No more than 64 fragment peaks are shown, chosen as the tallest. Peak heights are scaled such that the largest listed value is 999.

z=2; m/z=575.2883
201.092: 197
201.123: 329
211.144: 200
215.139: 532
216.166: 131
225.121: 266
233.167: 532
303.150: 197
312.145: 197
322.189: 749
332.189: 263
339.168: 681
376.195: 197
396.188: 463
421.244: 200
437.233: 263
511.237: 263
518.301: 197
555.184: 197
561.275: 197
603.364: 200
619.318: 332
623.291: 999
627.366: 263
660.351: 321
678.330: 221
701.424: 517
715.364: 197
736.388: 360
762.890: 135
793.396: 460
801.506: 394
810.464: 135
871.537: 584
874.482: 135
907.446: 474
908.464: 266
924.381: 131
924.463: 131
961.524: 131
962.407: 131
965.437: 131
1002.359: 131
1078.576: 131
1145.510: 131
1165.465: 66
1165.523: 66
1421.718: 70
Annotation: 322.189: y2, 623.291: y4, 312.145: y4^2, 736.388: y5, 793.396: y6, 907.446: y7, 303.150: y4-H2O^2, 225.121: b2-H2O, 339.168: b3-H2O, 396.188: b4-H2O, 215.139: a2
Plausible peptides:
- ELNGLWDFR 99%
Formula: C53H76N14O15; Calculated mass: 1148.5615 Da; Share of listed intensity explained: 40%; Cleavages seen: 5 of 8; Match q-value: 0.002; Protein: Glucuronidase, beta (LOC110533291, A0A8K9WYS6); Location: 41-49; Neutral mass: 1148.562 Da; Order not shown by the fragments: E1-L2, W6-D7, F8-R9

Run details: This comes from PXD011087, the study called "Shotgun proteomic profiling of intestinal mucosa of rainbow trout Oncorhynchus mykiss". The sample comes from Oncorhynchus mykiss. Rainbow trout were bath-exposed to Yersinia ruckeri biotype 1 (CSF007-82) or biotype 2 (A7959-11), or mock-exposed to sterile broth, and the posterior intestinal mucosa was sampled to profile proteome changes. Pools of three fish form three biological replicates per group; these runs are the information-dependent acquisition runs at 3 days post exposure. Posterior intestinal mucosa scraped, pooled from 3 fish, lysed in urea/thiourea/CHAPS buffer, FASP digestion with trypsin/Lys-C, iRT peptides spiked; microflow C18 LC on TripleTOF 5600+, information-dependent acquisition (Top-40) for library, SWATH for quantification. Experimental condition: material: posterior intestinal mucosa; treatment: Yersinia ruckeri biotype 2 (A7959-11) bath exposure; time: 3 days post exposure; extract: FASP tryptic digest. The proteins were cleaved with trypsin. MS used: TripleTOF 5600.